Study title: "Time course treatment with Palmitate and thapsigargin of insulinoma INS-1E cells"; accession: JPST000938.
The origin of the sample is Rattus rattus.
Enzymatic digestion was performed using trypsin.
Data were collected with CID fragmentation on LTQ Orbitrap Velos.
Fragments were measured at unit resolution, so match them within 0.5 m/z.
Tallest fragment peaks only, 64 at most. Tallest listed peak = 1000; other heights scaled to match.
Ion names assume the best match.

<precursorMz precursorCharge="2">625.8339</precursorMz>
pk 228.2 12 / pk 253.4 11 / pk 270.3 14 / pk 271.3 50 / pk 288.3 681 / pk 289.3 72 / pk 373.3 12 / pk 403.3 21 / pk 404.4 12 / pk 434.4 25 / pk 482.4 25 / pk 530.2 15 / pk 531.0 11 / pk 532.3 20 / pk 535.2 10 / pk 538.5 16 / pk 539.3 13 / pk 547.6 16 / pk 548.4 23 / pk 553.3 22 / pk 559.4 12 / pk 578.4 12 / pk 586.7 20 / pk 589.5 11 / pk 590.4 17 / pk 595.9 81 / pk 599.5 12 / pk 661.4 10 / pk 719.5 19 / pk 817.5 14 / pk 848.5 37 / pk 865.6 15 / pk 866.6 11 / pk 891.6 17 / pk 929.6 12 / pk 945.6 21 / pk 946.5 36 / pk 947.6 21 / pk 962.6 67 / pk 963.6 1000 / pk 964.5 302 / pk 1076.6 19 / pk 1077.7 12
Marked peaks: y2 +LR (288.3), y3 +D (403.3), b1 +[iTRAQ8plex]-E (434.4), b4 +REE (848.5), b5 +D (963.6), b5^2 (482.4), y2-NH3 (271.3), b5-H2O (945.6), b5-NH3 (946.5), b5-NH3 M+1 (947.6), b5 M+1 (964.5)
Proposed peptides:
1. [iTRAQ8plex]-EREEDLR 99%
Molecular formula: C44[13C]7H87N16[15N]O19; Calculated mass: 1249.6569 Da; Share of listed intensity explained: 78%; Bonds covered: 3 of 6; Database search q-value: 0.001; Observed mass: 1249.653 Da